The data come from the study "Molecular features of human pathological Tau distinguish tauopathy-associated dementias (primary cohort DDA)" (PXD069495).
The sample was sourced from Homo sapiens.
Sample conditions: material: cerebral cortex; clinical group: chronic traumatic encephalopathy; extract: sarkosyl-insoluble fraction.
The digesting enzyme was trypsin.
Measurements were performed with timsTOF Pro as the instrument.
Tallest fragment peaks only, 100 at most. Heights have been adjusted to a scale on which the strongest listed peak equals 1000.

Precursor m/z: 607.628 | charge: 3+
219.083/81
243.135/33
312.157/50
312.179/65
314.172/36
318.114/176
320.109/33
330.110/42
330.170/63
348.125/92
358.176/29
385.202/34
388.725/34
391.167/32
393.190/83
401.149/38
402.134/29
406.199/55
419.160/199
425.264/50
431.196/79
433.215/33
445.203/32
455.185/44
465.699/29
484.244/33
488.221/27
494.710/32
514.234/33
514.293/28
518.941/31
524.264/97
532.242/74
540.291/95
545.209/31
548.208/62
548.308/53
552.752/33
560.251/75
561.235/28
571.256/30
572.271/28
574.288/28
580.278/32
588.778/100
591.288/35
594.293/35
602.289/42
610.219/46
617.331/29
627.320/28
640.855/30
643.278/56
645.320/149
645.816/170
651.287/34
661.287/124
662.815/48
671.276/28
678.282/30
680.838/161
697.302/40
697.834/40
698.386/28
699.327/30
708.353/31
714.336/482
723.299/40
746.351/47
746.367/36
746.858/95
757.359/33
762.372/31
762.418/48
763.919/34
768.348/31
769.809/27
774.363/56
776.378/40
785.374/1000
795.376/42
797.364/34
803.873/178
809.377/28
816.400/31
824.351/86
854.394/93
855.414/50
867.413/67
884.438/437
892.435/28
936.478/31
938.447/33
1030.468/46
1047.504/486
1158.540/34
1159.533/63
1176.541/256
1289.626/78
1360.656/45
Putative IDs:
1. ITDMALEYVAC[Propionamide]DLHR | very strong
Chemical formula: C78H125N21O25S2 | Monoisotopic mass: 1819.8597 Da | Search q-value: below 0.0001 | Protein match: F-box/LRR-repeat protein 16 (FBXL16, Q8N461) | Neutral mass: 1819.862 Da | Order taken from the database: H14-R15
Marked peaks: 312.179 y2; 425.264 y3; 540.291 y4; 714.336 y5; 785.374 y6; 393.190 y6(2+); 884.438 y7; 1047.504 y8; 524.264 y8(2+); 1176.541 y9; 588.778 y9(2+); 1289.626 y10; 1360.656 y11; 680.838 y11(2+); 746.351 y12(2+); 803.873 y13(2+); 854.394 y14(2+); 330.170 b3; 532.242 b5; 645.320 b6; 774.363 b7; 697.302 y5-NH3; 768.348 y6-NH3; 867.413 y7-NH3; 1030.468 y8-NH3; 1158.540 y9-H2O; 1159.533 y9-NH3; 312.157 b3-H2O; 514.234 b5-H2O; 627.320 b6-H2O; 617.331 a6; 243.135 int(LE); 314.172 int(ALE); 318.114 int(DMA); 330.110 int(TDM-H2O); 348.125 int(TDM); 406.199 int(LEY); 419.160 int(TDMA); 431.196 int(DMAL)